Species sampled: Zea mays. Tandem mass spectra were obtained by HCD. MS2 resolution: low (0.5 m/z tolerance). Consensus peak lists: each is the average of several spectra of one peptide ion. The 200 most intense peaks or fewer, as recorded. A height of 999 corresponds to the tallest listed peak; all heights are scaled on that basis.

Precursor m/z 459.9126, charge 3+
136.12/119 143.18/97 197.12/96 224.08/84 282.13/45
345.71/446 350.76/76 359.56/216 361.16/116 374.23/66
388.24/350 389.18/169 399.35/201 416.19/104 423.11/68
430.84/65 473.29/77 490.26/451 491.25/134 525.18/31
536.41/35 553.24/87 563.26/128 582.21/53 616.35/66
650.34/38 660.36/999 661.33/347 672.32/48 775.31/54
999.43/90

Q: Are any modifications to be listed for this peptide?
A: The answer is no.

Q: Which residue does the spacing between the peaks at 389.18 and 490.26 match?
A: It works out to 101.08, which fits threonine (T) (residue mass 101.05).

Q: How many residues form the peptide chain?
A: The peptide has 12 residues.

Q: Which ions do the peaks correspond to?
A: y3 +TIR 389.18 | y4 +T 490.26 | y6 +GI 660.36 | y7^2 +H 399.35 | y9 +DS 999.43 | b6^2 359.56 | b7 +G 775.31 | b7^2 388.24 | y4-NH3 473.29 | b3-H2O 361.16 | b5-H2O 563.26 | b6-H2O^2 350.76 | a5 553.24 | y4 iso1 491.25 | y6 iso1 661.33

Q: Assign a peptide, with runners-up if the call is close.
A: HLQDSHGITTIR
Probability: 0.99

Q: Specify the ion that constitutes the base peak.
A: Identity of m/z 660.36: y6 - the last 6 residues (GITTIR), charge 1+.

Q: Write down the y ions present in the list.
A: y3, y4, y6, y7 and y9.

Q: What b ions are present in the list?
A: b6 and b7.

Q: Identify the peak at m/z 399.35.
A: mz=399.35; ion=y7^2; description=the last 7 residues (HGITTIR), charge 2+